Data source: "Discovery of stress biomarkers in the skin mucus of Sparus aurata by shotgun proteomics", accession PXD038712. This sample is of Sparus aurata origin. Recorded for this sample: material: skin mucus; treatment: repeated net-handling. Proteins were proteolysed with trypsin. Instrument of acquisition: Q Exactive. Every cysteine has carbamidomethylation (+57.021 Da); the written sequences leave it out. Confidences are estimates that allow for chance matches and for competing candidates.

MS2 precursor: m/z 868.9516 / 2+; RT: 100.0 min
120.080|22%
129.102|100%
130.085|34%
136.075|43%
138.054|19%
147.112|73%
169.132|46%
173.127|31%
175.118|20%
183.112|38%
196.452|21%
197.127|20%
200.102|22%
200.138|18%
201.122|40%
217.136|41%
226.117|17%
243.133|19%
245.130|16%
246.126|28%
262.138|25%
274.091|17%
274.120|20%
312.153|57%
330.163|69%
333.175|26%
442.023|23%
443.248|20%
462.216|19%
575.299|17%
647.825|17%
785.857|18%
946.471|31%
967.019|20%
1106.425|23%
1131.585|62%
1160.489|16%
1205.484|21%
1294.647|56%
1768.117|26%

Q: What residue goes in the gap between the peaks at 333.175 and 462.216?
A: The difference is 129.041, which corresponds to glutamate (E), residue mass 129.043.

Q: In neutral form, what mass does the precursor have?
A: Neutral mass = 2 × (m/z − 1.00728) = 1735.889 Da.

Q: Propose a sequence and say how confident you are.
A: LSEIYGKLEEIEADK
Reliability: firm
Next best: nothing close

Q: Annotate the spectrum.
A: 147.112 [y1 +K], 262.138 [y2 +D], 333.175 [y3 +A], 462.216 [y4 +E], 575.299 [y5 +I], 946.471 [y8 +LEE], 1131.585 [y10 +GK], 1294.647 [y11 +Y], 647.825 [y11^2+], 201.122 [b2 +LS], 330.163 [b3 +E], 443.248 [b4 +I], 129.102 [y1-H2O], 130.085 [y1-NH3], 183.112 [b2-H2O], 312.153 [b3-H2O], 173.127 [a2], 243.133 [EI internal], 136.075 [imm. Y]

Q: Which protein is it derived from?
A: ATP-binding cassette sub-family F member 3 (ABCF3, A0A671TF75), residues 231 to 245.

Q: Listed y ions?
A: y1, y2, y3, y4, y5, y8, y10 and y11.

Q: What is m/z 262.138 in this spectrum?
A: The peak at m/z 262.138 comes from y2, that is, the last 2 residues (DK), charge 1+.

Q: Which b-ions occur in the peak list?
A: b2, b3 and b4.